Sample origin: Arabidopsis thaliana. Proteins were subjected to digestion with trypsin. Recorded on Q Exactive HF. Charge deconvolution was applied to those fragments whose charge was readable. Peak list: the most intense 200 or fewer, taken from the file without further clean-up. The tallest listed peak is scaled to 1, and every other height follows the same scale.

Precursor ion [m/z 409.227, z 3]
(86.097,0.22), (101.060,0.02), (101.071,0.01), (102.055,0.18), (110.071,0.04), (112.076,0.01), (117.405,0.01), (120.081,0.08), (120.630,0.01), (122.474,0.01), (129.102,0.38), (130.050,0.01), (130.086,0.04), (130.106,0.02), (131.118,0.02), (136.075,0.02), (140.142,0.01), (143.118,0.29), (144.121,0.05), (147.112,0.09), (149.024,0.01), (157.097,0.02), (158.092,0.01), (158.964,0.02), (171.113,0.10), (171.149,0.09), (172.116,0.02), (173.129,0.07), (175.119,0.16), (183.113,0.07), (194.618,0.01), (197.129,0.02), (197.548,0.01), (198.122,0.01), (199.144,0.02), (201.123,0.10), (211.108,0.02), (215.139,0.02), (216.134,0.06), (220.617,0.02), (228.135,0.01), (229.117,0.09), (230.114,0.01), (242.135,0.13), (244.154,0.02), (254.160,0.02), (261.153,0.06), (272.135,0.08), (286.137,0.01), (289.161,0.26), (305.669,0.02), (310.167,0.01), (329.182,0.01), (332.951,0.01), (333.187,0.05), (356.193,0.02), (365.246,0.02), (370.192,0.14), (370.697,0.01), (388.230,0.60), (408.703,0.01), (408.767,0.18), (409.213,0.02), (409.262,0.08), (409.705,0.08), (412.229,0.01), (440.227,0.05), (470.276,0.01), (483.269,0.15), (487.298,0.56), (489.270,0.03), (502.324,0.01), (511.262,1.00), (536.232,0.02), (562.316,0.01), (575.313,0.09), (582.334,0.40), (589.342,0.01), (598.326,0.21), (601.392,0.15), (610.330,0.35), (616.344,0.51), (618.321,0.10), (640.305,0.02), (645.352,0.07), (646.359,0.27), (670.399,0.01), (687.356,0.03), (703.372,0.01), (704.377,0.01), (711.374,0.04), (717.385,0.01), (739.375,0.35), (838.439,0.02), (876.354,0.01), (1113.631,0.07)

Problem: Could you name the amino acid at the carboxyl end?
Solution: Arginine (R).

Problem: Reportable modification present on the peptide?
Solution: No modification to report.

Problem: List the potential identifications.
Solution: PREGAVEVVNR, firm, 99%

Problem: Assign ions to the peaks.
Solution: b5+ at 511.262, y3+ at 388.230, y4+ at 487.298, y5+ at 616.344, a6+ at 582.334, b6+ at 610.330, b7+ at 739.375, internal AV-CO at 143.118, y2+ at 289.161, y5-H2O+ at 598.326, immonium E at 102.055, y1+ at 175.119, a5+ at 483.269, b7++ at 370.192, internal AV at 171.113, internal VE-CO at 201.123, internal VE at 229.117, internal VV-CO at 171.149, y2-NH3+ at 272.135, internal AV-CO M+1 at 144.121, b4+ at 440.227, a7+ at 711.374, internal AV M+1 at 172.116, b2+ at 254.160, b8+ at 838.439, b4++ at 220.617, b6++ at 305.669, internal VE-H2O at 211.108, y4++ at 244.154, internal VV at 199.144, y3++ at 194.618, y4-NH3+ at 470.276, b7++ M+1 at 370.697, internal GAV at 228.135, y1-NH3+ at 158.092, a4+ at 412.229

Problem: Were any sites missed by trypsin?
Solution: Missed cleavages: 1; C-terminal to R2.